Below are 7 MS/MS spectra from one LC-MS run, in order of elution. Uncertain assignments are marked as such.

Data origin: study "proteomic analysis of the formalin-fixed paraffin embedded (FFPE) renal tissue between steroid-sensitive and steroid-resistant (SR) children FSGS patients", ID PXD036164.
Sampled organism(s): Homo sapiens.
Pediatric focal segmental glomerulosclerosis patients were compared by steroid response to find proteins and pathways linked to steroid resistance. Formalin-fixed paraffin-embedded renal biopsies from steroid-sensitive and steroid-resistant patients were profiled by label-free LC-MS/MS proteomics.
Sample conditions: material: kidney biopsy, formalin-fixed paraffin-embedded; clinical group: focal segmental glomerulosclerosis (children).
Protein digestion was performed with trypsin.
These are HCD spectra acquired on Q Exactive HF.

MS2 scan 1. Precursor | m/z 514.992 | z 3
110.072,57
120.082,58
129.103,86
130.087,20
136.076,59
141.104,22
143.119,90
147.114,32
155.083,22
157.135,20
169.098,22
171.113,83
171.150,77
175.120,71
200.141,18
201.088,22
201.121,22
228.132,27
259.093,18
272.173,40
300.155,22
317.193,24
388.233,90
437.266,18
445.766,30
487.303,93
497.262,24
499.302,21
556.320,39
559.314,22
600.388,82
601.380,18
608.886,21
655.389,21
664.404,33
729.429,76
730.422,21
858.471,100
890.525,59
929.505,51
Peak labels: 175.120 is y1; 890.525 is y7; 445.766 is y7 2+; 608.886 is y10 2+; 388.233 is y6-H2O 2+; 664.404 is y11-NH3 2+; 171.150 is a2; 110.072 is imm(H)
Assignment: VVQVVKPH[Carbamidomethyl]TPLIR
Posterior probability: 30%
Measured neutral mass: 1541.954 Da

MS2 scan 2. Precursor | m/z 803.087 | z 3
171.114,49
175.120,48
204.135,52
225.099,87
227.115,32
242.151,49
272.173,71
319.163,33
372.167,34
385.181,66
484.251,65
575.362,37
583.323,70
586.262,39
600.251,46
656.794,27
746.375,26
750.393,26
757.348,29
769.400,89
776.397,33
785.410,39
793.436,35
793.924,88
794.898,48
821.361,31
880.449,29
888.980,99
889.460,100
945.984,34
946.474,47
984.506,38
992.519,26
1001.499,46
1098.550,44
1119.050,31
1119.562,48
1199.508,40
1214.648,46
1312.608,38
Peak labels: 175.120 is y1; 945.984 is y16 2+; 171.114 is b2; 242.151 is b3; 880.449 is y15-NH3 2+; 1001.499 is y17-NH3 2+
Assignment: AVAFQNPQTHVIENLH[Carbamidomethyl]AAAYR
Posterior probability: 35%
Measured neutral mass: 2406.239 Da

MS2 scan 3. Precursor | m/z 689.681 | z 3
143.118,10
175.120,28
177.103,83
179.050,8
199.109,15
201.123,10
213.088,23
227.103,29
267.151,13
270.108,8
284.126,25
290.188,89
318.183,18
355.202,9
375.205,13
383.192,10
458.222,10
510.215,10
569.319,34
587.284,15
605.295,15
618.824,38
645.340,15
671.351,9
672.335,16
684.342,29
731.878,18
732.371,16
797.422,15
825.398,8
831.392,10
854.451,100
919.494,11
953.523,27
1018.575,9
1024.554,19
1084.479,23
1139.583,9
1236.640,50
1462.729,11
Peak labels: 175.120 is y1; 569.319 is y5; 684.342 is y6; 797.422 is y7; 854.451 is y8; 953.523 is y9; 1024.554 is y10; 1139.583 is y11; 1236.640 is y12; 618.824 is y12 2+; 1462.729 is y14; 731.878 is y14 2+; 318.183 is b2; 375.205 is b3; 605.295 is b5; 831.392 is b7; 587.284 is b5-H2O; 177.103 is a1; 290.188 is a2; 199.109 is EP-CO internal; 213.088 is PD internal; 227.103 is EP internal; 284.126 is PDA internal; 383.192 is PDAV internal
Assignment: [Carbamidomethyl]-FLGTEPEPDAVGLDSGHIR
Posterior probability: 70%
Measured neutral mass: 2066.021 Da

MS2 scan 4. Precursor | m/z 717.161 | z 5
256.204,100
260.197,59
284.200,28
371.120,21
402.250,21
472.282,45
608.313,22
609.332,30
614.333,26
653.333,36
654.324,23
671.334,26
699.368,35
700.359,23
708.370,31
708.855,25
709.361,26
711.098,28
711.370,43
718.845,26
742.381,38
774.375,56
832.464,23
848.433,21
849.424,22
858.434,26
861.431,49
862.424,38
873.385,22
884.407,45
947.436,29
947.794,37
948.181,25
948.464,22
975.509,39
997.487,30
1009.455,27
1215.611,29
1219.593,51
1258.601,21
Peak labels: 260.197 is y2; 472.282 is y4; 609.332 is y5; 884.407 is y7; 997.487 is y8; 1258.601 is y10; 284.200 is b2; 671.334 is b6; 742.381 is b7; 1219.593 is b23 2+; 862.424 is b24 3+; 653.333 is b6-H2O; 654.324 is b6-NH3; 256.204 is a2
Assignment: [Carbamidomethyl]-LLQDSGAPDGTLNIIHGQHEAVNFIC[Carbamidomethyl]DHPDIK
Posterior probability: 40%
Measured neutral mass: 3580.769 Da

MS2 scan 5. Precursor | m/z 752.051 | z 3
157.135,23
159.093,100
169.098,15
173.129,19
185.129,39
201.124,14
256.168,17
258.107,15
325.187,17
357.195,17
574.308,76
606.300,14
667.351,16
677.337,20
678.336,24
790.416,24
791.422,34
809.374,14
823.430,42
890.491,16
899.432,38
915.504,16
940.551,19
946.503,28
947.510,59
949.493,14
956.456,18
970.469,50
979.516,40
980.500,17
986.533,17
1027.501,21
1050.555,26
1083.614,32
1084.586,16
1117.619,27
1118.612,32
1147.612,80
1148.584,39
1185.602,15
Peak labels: 899.432 is y7; 970.469 is y8; 606.300 is y11 2+; 1027.501 is y18 2+; 201.124 is b2; 823.430 is b7; 1185.602 is b11; 173.129 is a2
Assignment: TVQPK[Carbamidomethyl]PDYGAAVAFFEETAR
Posterior probability: 20%
Not ruled out: TVQPKPD[Carbamidomethyl]YGAAVAFFEETAR 20%
Localization is not certain.
Measured neutral mass: 2253.131 Da

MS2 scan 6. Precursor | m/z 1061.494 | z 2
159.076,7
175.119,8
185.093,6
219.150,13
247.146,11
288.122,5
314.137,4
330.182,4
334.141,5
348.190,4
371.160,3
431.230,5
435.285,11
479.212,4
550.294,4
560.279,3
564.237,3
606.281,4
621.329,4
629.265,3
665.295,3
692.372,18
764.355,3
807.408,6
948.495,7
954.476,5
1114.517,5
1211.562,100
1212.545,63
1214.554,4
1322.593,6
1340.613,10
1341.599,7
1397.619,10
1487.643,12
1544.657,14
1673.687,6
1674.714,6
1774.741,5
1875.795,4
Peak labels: 175.119 is y1; 550.294 is y4; 621.329 is y5; 692.372 is y6; 807.408 is y7; 954.476 is y8; 1114.517 is y9; 1211.562 is y10; 606.281 is y10 2+; 1340.613 is y11; 1487.643 is y12; 1774.741 is y14; 1875.795 is y15; 247.146 is b2; 348.190 is b3; 1322.593 is y11-H2O; 330.182 is b3-H2O; 431.230 is b4-H2O; 764.355 is b6-H2O; 219.150 is a2; 288.122 is TE[Carbamidomethyl] internal; 334.141 is E[Carbamidomethyl]F internal
Assignment: FVTTE[Carbamidomethyl]FEPC[Carbamidomethyl]FDAADFIR
Posterior probability: 75%
Measured neutral mass: 2120.973 Da

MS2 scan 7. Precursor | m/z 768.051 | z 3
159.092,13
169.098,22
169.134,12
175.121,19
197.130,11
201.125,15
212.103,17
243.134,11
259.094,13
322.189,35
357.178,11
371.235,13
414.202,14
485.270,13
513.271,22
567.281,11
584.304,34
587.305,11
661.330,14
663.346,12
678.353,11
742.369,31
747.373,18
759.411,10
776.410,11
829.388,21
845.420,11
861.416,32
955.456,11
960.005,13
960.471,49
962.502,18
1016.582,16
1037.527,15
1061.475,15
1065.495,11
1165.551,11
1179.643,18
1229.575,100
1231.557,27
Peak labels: 175.121 is y1; 322.189 is y2; 742.369 is y6; 829.388 is y7; 1061.475 is y9; 1229.575 is y11; 357.178 is b3; 414.202 is b4; 513.271 is b5; 584.304 is b6; 747.373 is b7; 861.416 is b8; 960.471 is b9; 169.098 is PA internal
Assignment: [Carbamidomethyl]-LEGGVAYNVIPATMSASFDFR
Posterior probability: 65%
Measured neutral mass: 2301.131 Da